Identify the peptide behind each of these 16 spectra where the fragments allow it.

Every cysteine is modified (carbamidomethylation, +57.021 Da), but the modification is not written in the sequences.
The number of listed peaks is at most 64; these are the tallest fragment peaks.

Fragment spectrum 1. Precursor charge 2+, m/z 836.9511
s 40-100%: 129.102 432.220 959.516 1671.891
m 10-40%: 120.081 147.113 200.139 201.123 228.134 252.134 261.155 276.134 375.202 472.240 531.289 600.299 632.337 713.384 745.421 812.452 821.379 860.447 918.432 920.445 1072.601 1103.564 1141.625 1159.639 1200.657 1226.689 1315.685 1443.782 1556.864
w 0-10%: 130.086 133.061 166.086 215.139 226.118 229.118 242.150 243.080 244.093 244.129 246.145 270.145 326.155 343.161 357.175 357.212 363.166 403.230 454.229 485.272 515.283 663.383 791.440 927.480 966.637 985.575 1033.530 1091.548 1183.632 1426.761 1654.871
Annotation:
147.113 → y(1) +K
745.421 → y(8)
1072.601 → y(11) +VVE
242.150 → b(3) +LGA
357.175 → b(4) +D
485.272 → b(5) +K
600.299 → b(6) +D
927.480 → b(9) +VVE
129.102 → y(1)-18
130.086 → y(1)-17
357.212 → y(3)-17
1671.891 → precursor
Candidates:
- LGADKDVVEGLSGGQVK via the M+1 peak	85%
PTMs: none
Neutral mass: 1671.888 Da (M+1 peak)

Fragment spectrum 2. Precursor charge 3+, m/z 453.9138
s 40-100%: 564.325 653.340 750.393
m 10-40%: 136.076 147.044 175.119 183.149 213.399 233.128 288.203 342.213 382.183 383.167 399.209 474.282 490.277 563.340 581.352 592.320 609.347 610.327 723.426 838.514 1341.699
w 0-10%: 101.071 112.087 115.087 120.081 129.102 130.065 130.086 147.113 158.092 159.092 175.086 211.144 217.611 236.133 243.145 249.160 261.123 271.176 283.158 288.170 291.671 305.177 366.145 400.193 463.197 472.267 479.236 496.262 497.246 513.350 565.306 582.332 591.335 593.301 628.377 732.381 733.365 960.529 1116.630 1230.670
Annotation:
175.119 → y(1) +R
288.203 → y(2) +L
609.347 → y(5) +HPS
305.177 → y(5)^2
750.393 → b(6)
158.092 → y(1)-17
271.176 → y(2)-17
591.335 → y(5)-18
592.320 → y(5)-17
593.301 → y(10)-17^2
732.381 → b(6)-18
733.365 → b(6)-17
112.087 → R-17 immonium
120.081 → F immonium
Candidates:
- RFIEGFHPSLR via the M+1 peak	30%
Neutral mass: 1358.720 Da (M+1 peak)

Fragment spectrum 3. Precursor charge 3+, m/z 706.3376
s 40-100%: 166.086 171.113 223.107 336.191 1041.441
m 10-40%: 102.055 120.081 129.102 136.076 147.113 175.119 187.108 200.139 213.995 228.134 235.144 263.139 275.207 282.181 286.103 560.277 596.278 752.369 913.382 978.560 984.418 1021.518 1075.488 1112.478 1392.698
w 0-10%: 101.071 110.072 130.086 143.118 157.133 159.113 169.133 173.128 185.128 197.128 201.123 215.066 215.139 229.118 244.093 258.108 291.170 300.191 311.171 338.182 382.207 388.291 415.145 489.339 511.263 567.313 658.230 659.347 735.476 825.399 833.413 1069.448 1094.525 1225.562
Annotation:
147.113 → y(1) +K
275.207 → y(2) +K
388.291 → y(3) +I
735.476 → y(6) +SLF
129.102 → y(1)-18
130.086 → y(1)-17
120.081 → F immonium
136.076 → Y immonium
Candidates:
- TDDSKAPGCDGYNSLFIKK via the M+1 peak	30%
Neutral mass: 2115.991 Da (M+1 peak)

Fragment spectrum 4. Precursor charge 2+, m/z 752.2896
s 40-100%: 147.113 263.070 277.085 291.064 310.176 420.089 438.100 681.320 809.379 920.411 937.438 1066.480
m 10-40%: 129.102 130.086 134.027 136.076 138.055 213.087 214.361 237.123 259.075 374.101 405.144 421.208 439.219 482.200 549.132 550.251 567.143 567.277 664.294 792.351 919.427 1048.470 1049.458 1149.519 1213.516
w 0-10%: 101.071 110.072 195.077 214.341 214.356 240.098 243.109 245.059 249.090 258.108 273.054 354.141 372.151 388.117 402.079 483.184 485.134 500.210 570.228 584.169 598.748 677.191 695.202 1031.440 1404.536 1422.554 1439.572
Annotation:
147.113 → y(1) +K
310.176 → y(2) +Y
439.219 → y(3) +E
567.277 → y(4) +Q
681.320 → y(5) +N
809.379 → y(6) +Q
695.202 → b(5)
129.102 → y(1)-18
130.086 → y(1)-17
421.208 → y(3)-18
550.251 → y(4)-17
664.294 → y(5)-17
792.351 → y(6)-17
388.117 → b(3)-18
677.191 → b(5)-18
354.141 → internal NQE-18
372.151 → internal NQE
500.210 → internal QNQE
101.071 → Q immonium
136.076 → Y immonium
Candidates:
- [+42.0106]-SEM[+15.9949]ECQNQEYK	75%
- [+42.0106]-SM[+15.9949]EECQNQEYK	10%
The order of two neighbouring residues is in doubt.
Neutral mass: 1502.565 Da

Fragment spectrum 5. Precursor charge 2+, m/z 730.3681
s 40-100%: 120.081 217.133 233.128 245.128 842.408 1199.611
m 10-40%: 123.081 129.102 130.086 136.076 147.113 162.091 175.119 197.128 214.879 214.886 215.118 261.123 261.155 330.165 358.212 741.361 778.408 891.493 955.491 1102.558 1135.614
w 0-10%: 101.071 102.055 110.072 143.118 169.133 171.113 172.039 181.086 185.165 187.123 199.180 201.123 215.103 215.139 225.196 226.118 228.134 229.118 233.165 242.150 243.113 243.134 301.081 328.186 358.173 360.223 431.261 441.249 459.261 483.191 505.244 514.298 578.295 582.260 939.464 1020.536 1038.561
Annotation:
147.113 → y(1) +K
261.155 → y(2) +N
360.223 → y(3) +V
431.261 → y(4) +A
578.295 → y(5) +M[+15.9949]
741.361 → y(6) +Y
842.408 → y(7) +T
955.491 → y(8) +L
1102.558 → y(9) +F
1199.611 → y(10) +P
261.123 → b(2) +[+42.0106]-AF
358.173 → b(3) +P
505.244 → b(4) +F
129.102 → y(1)-18
130.086 → y(1)-17
514.298 → y(5)-64
778.408 → y(7)-64
891.493 → y(8)-64
1038.561 → y(9)-64
1135.614 → y(10)-64
243.113 → b(2)-18
233.128 → a(2)
143.118 → internal AV-28
171.113 → internal AV
197.128 → internal LT-18
215.139 → internal LT
217.133 → internal FP-28
245.128 → internal FP
358.212 → internal PFL
459.261 → internal PFLT
483.191 → internal TYM[+15.9949]A
120.081 → F immonium
136.076 → Y immonium
Candidates:
- [+42.0106]-AFPFLTYM[+15.9949]AVNK	85%
PTMs: acetylation on the N-terminus and oxidation on M8
Precursor error: -0.1 ppm
Neutral mass: 1458.722 Da

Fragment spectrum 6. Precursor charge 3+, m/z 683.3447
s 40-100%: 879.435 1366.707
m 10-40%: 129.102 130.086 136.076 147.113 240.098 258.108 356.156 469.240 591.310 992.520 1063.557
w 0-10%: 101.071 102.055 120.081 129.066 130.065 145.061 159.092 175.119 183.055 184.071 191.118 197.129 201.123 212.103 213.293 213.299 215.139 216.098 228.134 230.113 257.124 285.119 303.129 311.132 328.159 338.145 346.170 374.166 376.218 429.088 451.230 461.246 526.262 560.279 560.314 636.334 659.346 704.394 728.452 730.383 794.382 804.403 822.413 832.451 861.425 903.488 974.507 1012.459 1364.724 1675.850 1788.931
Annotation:
147.113 → y(1) +K
376.218 → y(3) +TQ
591.310 → y(5) +SQ
704.394 → y(6) +L
832.451 → y(7) +Q
903.488 → y(8) +A
1675.850 → y(15)
1788.931 → y(16) +L
258.108 → b(2) +EQ
129.102 → y(1)-18
130.086 → y(1)-17
240.098 → b(2)-18
1012.459 → b(9)-18
102.055 → a(1)
230.113 → a(2)
101.071 → Q immonium
Candidates:
- EQLDSAEKEIAQLSQTQK via the M+2 peak	90%
PTMs: none
Neutral mass: 2047.012 Da (M+2 peak)

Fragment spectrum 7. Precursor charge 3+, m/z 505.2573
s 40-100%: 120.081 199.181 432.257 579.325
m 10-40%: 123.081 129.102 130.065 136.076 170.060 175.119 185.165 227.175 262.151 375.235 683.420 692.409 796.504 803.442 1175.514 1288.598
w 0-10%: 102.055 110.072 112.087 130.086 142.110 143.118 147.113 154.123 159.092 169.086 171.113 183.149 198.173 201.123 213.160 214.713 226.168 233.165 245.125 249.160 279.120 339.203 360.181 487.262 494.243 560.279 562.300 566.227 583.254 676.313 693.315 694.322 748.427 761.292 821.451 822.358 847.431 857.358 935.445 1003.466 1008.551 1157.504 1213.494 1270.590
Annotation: -
Candidates: no confident match
Neutral mass: 1512.750 Da

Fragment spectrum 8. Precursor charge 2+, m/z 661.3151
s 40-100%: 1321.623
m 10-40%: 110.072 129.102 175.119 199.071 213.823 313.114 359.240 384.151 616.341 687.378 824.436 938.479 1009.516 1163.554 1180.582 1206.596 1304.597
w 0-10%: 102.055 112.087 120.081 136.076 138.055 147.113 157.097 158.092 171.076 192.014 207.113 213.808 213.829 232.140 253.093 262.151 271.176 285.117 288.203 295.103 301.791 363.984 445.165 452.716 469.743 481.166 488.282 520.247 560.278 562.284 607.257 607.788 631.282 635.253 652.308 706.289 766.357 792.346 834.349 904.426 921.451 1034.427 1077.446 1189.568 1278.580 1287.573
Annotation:
175.119 → y(1) +R
288.203 → y(2) +L
359.240 → y(3) +A
488.282 → y(4) +E
616.341 → y(5) +Q
687.378 → y(6) +A
824.436 → y(7) +H
938.479 → y(8) +N
469.743 → y(8)^2
1009.516 → y(9) +A
562.284 → y(10)^2 +N
1180.582 → y(11) +G
199.071 → b(2) +[+26.0157]-DG
313.114 → b(3) +N
384.151 → b(4) +A
635.253 → b(6) +NH
706.289 → b(7) +A
834.349 → b(8) +Q
1034.427 → b(10) +EA
158.092 → y(1)-17
271.176 → y(2)-17
921.451 → y(8)-17
1163.554 → y(11)-17
295.103 → b(3)-18
481.166 → b(5)-17
171.076 → a(2)
285.117 → a(3)
607.257 → a(6)
652.308 → precursor-18^2
1321.623 → precursor
102.055 → E immonium
110.072 → H immonium
112.087 → R-17 immonium
Candidates:
- [+26.0157]-DGNANHAQEALR	65%
Neutral mass: 1320.616 Da

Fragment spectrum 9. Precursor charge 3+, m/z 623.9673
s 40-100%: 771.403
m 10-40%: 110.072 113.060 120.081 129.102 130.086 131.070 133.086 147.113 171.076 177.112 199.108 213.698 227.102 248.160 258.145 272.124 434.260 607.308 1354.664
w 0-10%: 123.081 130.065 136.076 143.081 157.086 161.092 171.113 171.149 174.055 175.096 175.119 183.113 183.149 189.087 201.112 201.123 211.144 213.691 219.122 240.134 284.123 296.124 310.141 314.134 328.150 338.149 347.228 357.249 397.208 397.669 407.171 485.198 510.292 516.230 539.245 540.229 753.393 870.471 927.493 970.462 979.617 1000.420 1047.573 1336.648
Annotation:
147.113 → y(1) +K
248.160 → y(2) +T
347.228 → y(3) +V
434.260 → y(4) +S
771.403 → y(6) +FW[+3.9949]
870.471 → y(7) +V
927.493 → y(8) +G
1354.664 → y(12)
189.087 → b(2) +TS
516.230 → b(5) +TPE
1000.420 → b(10)
129.102 → y(1)-18
130.086 → y(1)-17
607.308 → y(5)-17
753.393 → y(6)-18
1336.648 → y(12)-18
171.076 → b(2)-18
272.124 → b(3)-18
161.092 → a(2)
171.113 → internal TP-28
183.113 → internal VT-18
199.108 → internal TP
201.123 → internal VT
227.102 → internal PE
296.124 → internal PTD-18
310.141 → internal TPE-18
314.134 → internal PTD
328.150 → internal TPE
338.149 → internal FW[+3.9949]
485.198 → internal PTDNG
540.229 → internal PEPTD
120.081 → F immonium
Candidates:
- TSTPEPTDNGVFW[+3.9949]SVTK	90%
PTMs: oxidation to kynurenine on W13
Precursor error: +0.5 ppm
Neutral mass: 1868.880 Da

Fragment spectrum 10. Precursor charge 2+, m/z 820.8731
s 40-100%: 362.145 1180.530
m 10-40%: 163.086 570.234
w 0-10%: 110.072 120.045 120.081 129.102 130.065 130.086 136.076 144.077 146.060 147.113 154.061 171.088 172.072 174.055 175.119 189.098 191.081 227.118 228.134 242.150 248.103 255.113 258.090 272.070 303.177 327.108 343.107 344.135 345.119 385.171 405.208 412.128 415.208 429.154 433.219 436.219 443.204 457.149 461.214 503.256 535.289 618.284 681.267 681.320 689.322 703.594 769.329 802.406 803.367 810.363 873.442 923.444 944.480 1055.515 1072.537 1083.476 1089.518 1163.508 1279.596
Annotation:
175.119 → y(1) +R
405.208 → y(3) +TE
681.320 → y(5) +FE
810.363 → y(6) +E
923.444 → y(7) +L
1083.476 → y(8) +C
1180.530 → y(9) +P
1279.596 → y(10) +V
172.072 → b(2) +NG
362.145 → b(3) +W[+3.9949]
461.214 → b(4) +V
1163.508 → y(9)-17
154.061 → b(2)-18
344.135 → b(3)-18
345.119 → b(3)-17
443.204 → b(4)-18
144.077 → a(2)
433.219 → a(4)
248.103 → internal GW[+3.9949]
258.090 → internal PC
120.081 → F immonium
Candidates:
- NGW[+3.9949]VPCLEFETER	90%
PTMs: oxidation to kynurenine on W3
Precursor error: +1.0 ppm
Protein match: Ribulose bisphosphate carboxylase small subunit, chloroplastic (LOC107771723, Q84QE5)
Location: 93-105
Neutral mass: 1639.732 Da

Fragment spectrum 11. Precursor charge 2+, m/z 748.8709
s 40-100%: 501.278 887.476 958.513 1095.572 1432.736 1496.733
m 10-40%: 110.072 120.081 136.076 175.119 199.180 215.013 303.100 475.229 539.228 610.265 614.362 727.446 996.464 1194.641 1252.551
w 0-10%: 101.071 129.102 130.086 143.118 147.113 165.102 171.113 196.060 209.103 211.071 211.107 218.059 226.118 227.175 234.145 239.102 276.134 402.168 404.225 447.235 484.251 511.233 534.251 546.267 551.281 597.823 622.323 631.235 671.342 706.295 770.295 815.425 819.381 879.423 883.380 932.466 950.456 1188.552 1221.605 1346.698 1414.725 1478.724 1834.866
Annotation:
175.119 → y(1) +R
404.225 → y(4) +GAT
501.278 → y(5) +P
614.362 → y(6) +L
727.446 → y(7) +L
887.476 → y(8) +C
958.513 → y(9) +A
1095.572 → y(10) +H
1194.641 → y(11) +V
597.823 → y(11)^2
303.100 → b(2) +[+42.0106]-EM
402.168 → b(3) +V
539.228 → b(4) +H
610.265 → b(5) +A
770.295 → b(6) +C
883.380 → b(7) +L
996.464 → b(8) +L
484.251 → y(5)-17
511.233 → a(4)
1496.733 → precursor
199.180 → internal LL-28
209.103 → internal HA
226.118 → internal PGA
227.175 → internal LL
110.072 → H immonium
Candidates:
- [+42.0106]-EMVHACLLPGATR	80%
Neutral mass: 1495.727 Da

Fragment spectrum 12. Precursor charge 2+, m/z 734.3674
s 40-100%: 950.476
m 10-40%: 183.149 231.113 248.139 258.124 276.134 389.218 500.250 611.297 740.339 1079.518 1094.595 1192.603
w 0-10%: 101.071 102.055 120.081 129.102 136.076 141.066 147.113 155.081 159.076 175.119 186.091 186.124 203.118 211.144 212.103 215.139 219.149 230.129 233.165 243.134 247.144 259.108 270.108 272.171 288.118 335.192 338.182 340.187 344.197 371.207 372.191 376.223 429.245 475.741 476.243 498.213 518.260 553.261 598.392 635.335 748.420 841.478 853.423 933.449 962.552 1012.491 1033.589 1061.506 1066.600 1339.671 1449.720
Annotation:
175.119 → y(1) +R
338.182 → y(2) +Y
498.213 → y(3) +C
611.297 → y(4) +L
740.339 → y(5) +E
853.423 → y(6) +L
950.476 → y(7) +P
475.741 → y(7)^2
1079.518 → y(8) +E
1192.603 → y(9) +L
1339.671 → y(10) +F
276.134 → b(2) +QF
389.218 → b(3) +L
518.260 → b(4) +E
933.449 → y(7)-17
1061.506 → y(8)-18
258.124 → b(2)-18
259.108 → b(2)-17
371.207 → b(3)-18
372.191 → b(3)-17
500.250 → b(4)-18
101.071 → a(1)
248.139 → a(2)
183.149 → internal PL-28
211.144 → internal PL
215.139 → internal LE-28
243.134 → internal LE
340.187 → internal LEP
102.055 → E immonium
120.081 → F immonium
136.076 → Y immonium
Candidates:
- QFLEPLELCYR	99%
PTMs: only the fixed ones
Precursor error: -1.7 ppm
Neutral mass: 1466.720 Da

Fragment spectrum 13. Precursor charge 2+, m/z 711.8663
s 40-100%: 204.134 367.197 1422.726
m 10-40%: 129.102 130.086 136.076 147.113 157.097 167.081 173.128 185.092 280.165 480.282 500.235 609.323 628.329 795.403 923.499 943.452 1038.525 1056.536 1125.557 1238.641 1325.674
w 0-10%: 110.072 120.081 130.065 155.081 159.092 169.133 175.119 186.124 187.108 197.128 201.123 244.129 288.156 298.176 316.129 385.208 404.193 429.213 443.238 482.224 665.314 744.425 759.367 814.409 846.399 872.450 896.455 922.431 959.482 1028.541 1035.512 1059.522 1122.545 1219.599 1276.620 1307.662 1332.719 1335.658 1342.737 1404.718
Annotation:
147.113 → y(1) +K
204.134 → y(2) +G
367.197 → y(3) +Y
480.282 → y(4) +I
609.323 → y(5) +E
795.403 → y(6) +W
923.499 → y(7) +K
1038.525 → y(8) +D
1125.557 → y(9) +S
1238.641 → y(10) +L
1325.674 → y(11) +S
185.092 → b(2) +PS
298.176 → b(3) +L
385.208 → b(4) +S
500.235 → b(5) +D
628.329 → b(6) +K
814.409 → b(7) +W
943.452 → b(8) +E
1056.536 → b(9) +I
1219.599 → b(10) +Y
1276.620 → b(11) +G
129.102 → y(1)-18
130.086 → y(1)-17
186.124 → y(2)-18
187.108 → y(2)-17
1307.662 → y(11)-18
167.081 → b(2)-18
280.165 → b(3)-18
482.224 → b(5)-18
157.097 → a(2)
1028.541 → a(9)
1422.726 → precursor
173.128 → internal SL-28
201.123 → internal SL
244.129 → internal DK
288.156 → internal SLS
316.129 → internal WE
429.213 → internal WEI
136.076 → Y immonium
159.092 → W immonium
Candidates:
- PSLSDKWEIYGK	99%
PTMs: none
Precursor error: -0.7 ppm
Neutral mass: 1421.718 Da

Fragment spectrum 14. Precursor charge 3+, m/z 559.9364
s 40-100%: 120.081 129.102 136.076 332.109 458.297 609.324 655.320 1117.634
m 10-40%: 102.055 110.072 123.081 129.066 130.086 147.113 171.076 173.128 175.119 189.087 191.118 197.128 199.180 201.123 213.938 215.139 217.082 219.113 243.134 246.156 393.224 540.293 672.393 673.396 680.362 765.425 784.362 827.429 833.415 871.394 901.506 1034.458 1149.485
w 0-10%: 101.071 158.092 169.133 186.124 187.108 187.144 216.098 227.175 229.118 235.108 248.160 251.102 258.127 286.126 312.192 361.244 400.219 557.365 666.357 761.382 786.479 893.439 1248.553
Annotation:
175.119 → y(1) +R
246.156 → y(2) +A
393.224 → y(3) +F
540.293 → y(4) +F
655.320 → y(5) +D
784.362 → y(6) +E
871.394 → y(7) +S
1034.458 → y(8) +Y
1149.485 → y(9) +D
1248.553 → y(10) +V
893.439 → b(8)
158.092 → y(1)-17
332.109 → internal SED
400.219 → internal DGKV
102.055 → E immonium
120.081 → F immonium
136.076 → Y immonium
Candidates:
- KDGKVDYSEDFFAR via the M+1 peak	99%
PTMs: none
Neutral mass: 1676.787 Da (M+1 peak)

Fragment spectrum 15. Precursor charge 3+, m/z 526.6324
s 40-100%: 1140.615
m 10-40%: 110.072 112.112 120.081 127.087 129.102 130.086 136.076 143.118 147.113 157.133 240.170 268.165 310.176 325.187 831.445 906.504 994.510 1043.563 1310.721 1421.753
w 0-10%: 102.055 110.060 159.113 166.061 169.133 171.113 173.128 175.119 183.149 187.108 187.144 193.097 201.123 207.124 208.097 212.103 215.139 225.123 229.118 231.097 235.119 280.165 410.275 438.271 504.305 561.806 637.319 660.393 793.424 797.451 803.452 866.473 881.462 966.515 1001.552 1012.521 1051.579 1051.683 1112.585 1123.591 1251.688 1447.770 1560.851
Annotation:
147.113 → y(1) +K
310.176 → y(2) +Y
637.319 → y(5) +PTE
793.424 → y(6) +R
906.504 → y(7) +L
1043.563 → y(8) +H
1140.615 → y(9) +P
1310.721 → y(11) +GI
268.165 → b(2) +[+26.0157]-IQ
325.187 → b(3) +G
438.271 → b(4) +I
129.102 → y(1)-18
130.086 → y(1)-17
1123.591 → y(9)-17
561.806 → y(9)-18^2
1421.753 → y(12)-17
1251.688 → b(11)-17
112.112 → a(1)
240.170 → a(2)
410.275 → a(4)
143.118 → internal GI-28
171.113 → internal GI
207.124 → internal PH-28
231.097 → internal TE
235.119 → internal PH
504.305 → internal PHLR
102.055 → E immonium
110.072 → H immonium
136.076 → Y immonium
Candidates:
- [+26.0157]-IQGIPHLRPTEYK	90%
PTMs: an acetaldehyde adduct on the N-terminus
Precursor error: +1.8 ppm
Neutral mass: 1576.875 Da

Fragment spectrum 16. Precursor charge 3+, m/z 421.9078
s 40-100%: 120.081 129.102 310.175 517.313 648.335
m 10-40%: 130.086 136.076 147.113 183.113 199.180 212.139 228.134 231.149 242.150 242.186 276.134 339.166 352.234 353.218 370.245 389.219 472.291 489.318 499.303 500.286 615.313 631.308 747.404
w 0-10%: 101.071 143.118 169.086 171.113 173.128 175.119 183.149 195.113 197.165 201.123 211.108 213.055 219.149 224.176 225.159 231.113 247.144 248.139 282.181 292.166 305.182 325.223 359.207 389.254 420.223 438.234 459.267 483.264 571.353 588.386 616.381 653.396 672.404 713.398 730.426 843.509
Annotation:
147.113 → y(1) +K
310.175 → y(2) +Y
438.234 → y(3) +Q
648.335 → y(5) +N[-17.0265]L
747.404 → y(6) +V
242.186 → b(2) +KL
370.245 → b(3) +Q
517.313 → b(4) +F
616.381 → b(5) +V
713.398 → b(6) +N[-17.0265]
129.102 → y(1)-18
130.086 → y(1)-17
292.166 → y(2)-18
420.223 → y(3)-18
211.108 → y(3)-17^2
631.308 → y(5)-17
224.176 → b(2)-18
225.159 → b(2)-17
352.234 → b(3)-18
353.218 → b(3)-17
499.303 → b(4)-18
500.286 → b(4)-17
489.318 → a(4)
588.386 → a(5)
219.149 → internal FV-28
242.150 → internal LQ
247.144 → internal FV
248.139 → internal QF-28
276.134 → internal QF
339.166 → internal N[-17.0265]LQ
389.219 → internal LQF
101.071 → Q immonium
120.081 → F immonium
136.076 → Y immonium
Candidates:
- KLQFVN[-17.0265]LQYK	65%
Neutral mass: 1262.702 Da

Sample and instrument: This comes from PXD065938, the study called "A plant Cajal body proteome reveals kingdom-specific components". Species sampled: Nicotiana benthamiana. enzyme=trypsin. Fragments with a clear isotope pattern were recalculated as singly charged ions.